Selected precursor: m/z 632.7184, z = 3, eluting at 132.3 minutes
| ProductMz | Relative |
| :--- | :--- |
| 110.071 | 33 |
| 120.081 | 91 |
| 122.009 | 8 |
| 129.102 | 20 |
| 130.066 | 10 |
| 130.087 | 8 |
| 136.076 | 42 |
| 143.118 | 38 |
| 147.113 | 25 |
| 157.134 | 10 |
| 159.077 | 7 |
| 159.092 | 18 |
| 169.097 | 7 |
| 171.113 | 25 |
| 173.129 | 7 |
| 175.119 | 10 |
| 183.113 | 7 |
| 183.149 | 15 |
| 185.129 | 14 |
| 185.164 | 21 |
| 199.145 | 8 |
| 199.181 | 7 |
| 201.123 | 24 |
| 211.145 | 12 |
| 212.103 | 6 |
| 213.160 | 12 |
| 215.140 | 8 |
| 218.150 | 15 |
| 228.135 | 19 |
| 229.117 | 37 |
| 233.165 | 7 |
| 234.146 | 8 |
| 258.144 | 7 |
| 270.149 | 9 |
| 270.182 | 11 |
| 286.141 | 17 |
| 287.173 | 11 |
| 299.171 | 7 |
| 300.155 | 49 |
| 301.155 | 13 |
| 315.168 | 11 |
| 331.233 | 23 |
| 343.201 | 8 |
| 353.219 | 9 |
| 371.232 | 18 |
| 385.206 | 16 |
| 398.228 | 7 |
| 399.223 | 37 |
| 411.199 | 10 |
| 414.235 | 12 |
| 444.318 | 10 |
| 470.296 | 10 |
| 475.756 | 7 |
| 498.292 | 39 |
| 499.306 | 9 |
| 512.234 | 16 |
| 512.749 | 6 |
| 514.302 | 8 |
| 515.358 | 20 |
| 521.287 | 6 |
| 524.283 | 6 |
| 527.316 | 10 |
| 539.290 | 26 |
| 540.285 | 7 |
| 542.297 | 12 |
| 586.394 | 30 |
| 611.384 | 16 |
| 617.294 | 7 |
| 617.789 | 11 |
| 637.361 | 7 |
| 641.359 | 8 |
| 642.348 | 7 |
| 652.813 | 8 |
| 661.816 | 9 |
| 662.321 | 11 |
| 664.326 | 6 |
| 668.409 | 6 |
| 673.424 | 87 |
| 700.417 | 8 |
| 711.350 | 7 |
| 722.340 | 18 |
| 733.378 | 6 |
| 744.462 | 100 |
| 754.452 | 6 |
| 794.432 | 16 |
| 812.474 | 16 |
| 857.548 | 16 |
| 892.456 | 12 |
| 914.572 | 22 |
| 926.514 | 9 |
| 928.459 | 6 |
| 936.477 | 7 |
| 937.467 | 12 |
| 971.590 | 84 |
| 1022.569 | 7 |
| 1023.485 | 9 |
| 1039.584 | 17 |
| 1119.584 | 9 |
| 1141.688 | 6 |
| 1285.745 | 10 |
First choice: LDAVVIGSGIGGLASAAILAK
Estimated confidence: 90%
Monoisotopic mass: 1895.1092 Da | Precursor error: +12.8 ppm | Source protein: All-trans-retinol 13,14-reductase (Retsat, A0ABK0LTG2) | Position in protein: 67-87 | Organism: Rattus norvegicus | Residues whose order the peaks leave open: L1-D2, G7-S8, G9-I10
Annotation:
129.10 y1-H2O
130.09 y1-NH3
143.12 internal AV-CO
147.11 y1
157.13 internal LA-CO
159.08 internal AS
171.11 internal AV
185.13 internal LA
185.16 internal VI-CO
199.15 internal VV
201.12 a2
213.16 internal VI
218.15 y2
228.14 internal GIG
229.12 b2
258.14 internal IGS
270.18 internal AVV
286.14 internal DAV
299.17 internal GGLA
300.16 b3
315.17 internal IGSG
331.23 y3
385.21 internal DAVV
399.22 b4
444.32 y4
470.30 a5
498.29 b5
515.36 y5
586.39 y6
611.38 b6
673.42 y7
744.46 y8
794.43 b9-H2O
857.55 y9
914.57 y10
971.59 y11
1039.58 b12
1141.69 y13
1285.75 y15

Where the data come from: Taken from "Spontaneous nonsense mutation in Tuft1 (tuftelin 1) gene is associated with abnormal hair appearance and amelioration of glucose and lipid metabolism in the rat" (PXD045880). The sample originates from Rattus norvegicus. Sample conditions: strain: BXH6 recombinant inbred; material: liver; genotype: wild type. Enzyme used for proteolysis: trypsin. Peptides were fragmented with HCD and the spectra were recorded on Orbitrap Exploris 480.